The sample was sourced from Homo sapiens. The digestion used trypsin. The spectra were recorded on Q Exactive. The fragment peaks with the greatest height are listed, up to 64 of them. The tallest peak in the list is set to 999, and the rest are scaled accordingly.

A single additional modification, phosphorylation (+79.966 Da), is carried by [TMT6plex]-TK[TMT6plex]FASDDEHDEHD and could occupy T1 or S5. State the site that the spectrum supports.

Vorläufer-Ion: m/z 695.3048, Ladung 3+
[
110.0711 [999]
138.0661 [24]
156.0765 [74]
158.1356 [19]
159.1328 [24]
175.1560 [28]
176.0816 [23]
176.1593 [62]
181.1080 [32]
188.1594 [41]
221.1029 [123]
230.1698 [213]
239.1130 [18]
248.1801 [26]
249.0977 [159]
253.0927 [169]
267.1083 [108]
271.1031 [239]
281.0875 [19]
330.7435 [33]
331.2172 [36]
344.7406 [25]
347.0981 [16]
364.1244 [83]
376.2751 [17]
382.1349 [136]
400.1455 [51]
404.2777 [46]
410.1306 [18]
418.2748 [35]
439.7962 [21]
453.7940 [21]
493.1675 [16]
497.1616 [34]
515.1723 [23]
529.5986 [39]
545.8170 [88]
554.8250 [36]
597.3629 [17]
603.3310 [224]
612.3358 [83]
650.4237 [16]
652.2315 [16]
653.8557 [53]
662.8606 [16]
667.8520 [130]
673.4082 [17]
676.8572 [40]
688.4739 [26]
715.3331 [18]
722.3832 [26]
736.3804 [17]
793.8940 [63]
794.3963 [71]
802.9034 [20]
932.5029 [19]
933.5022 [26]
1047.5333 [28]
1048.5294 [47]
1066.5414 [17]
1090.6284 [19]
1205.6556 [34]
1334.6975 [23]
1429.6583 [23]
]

The location is S5: [TMT6plex]-TK[TMT6plex]FAS[Phospho]DDEHDEHD. Evidence: b1 at 331.2172, b3++ at 418.2748 and b2 at 688.4739. Fits S5. Does not fit T1.

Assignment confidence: confident, 99%
What each peak is: [(271.1031, "y2"), (400.1455, "y3"), (515.1723, "y4"), (652.2315, "y5"), (331.2172, "b1"), (688.4739, "b2"), (344.7406, "b2++"), (418.2748, "b3++"), (453.7940, "b4++"), (253.0927, "y2-H2O"), (382.1349, "y3-H2O"), (497.1616, "y4-H2O"), (1090.6284, "b6-H3PO4"), (545.8170, "b6-H3PO4++"), (1205.6556, "b7-H3PO4"), (603.3310, "b7-H3PO4++"), (1334.6975, "b8-H3PO4"), (667.8520, "b8-H3PO4++"), (736.3804, "b9-H3PO4++"), (793.8940, "b10-H3PO4++"), (239.1130, "int. EH-CO"), (249.0977, "int. EH-H2O"), (267.1083, "int. EH"), (110.0711, "imm H"), (230.1698, "tag ion"), (794.3963, "b10-H3PO4++ 13C")]